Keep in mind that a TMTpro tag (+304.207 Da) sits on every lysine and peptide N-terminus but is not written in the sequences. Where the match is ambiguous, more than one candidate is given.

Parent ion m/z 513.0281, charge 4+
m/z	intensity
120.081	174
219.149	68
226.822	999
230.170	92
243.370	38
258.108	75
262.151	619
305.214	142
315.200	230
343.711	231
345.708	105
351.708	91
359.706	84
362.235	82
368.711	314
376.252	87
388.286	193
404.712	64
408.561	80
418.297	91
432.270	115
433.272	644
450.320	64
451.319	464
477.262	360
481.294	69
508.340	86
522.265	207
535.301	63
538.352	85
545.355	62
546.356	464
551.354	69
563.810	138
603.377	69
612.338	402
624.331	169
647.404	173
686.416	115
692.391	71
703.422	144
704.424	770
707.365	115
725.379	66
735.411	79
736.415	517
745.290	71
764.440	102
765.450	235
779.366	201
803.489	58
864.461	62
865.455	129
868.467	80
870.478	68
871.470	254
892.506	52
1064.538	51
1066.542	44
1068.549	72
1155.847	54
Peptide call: GDFTTPGKDSPYR
ID confidence: 0.99
PTMs: only the fixed ones
Chemical formula: C79[13C]14H143N19[15N]4O28
Monoisotopic mass: 2048.0824 Da
Explained intensity: 18%
Cleavages seen: 8 of 12
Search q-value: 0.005
Species: Bdellovibrio bacteriovorus
Neutral mass: 2048.083 Da
What each peak is:
- 522.265: y4
- 535.301: y6++
- 563.810: y7++
- 612.338: y8++
- 408.561: y8+++
- 362.235: b1
- 477.262: b2
- 624.331: b3
- 725.379: b4
- 707.365: b4-H2O
- 120.081: F immonium
- 305.214: intact tag

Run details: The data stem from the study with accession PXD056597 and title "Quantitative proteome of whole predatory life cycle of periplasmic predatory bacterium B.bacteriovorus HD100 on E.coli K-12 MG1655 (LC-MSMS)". Material from Bdellovibrio bacteriovorus HD100 was analysed. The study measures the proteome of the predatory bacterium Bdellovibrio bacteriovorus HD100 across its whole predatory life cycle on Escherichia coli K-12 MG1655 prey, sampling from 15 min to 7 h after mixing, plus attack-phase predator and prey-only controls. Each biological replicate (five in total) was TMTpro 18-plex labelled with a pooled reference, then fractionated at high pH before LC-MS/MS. Conditions of this sample: strain: HD100 and K-12 MG1655; material: cell pellet; genotype: wild type; medium: Ca/HEPES buffer. Digestion enzyme: trypsin. Which instrument? Orbitrap Fusion Lumos.